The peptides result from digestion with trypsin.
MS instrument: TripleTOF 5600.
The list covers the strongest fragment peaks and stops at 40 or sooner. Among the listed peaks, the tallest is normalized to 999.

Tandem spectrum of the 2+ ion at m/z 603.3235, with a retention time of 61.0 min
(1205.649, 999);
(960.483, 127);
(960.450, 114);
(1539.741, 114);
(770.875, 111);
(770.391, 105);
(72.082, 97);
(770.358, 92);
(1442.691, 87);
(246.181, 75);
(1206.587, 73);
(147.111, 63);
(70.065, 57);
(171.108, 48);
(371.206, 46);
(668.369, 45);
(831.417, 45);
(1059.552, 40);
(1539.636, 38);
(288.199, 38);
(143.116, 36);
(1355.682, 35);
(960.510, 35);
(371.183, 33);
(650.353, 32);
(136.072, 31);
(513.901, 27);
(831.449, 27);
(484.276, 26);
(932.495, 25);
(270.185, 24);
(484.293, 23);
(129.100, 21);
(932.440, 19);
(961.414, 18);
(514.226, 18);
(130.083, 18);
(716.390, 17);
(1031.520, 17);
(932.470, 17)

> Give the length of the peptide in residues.
10 residues long.

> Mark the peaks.
imm. P 70.065
imm. V 72.082
y1-H2O 129.100
y1-NH3 130.083
y1 147.111
y2 246.181
b3 371.206
b4 484.293
b6-H2O 650.353
b6 668.369
b7 831.449
y8-H2O 932.470
a8 932.495
b8 960.483
y9-H2O 1031.520
b9 1059.552
p 1205.649

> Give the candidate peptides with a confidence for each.
RVDIPSYEVK - firm

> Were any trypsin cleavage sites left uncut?
1; cleavage was missed after R1.

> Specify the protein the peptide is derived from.
Small ribosomal subunit protein uS4 (rpsD, A5VIU4, Limosilactobacillus reuteri), residues 126 to 135.

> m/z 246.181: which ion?
m/z 246.181 represents y2, namely the last 2 residues (VK), charge 1+.

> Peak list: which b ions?
b3, b4, b6, b7, b8 and b9.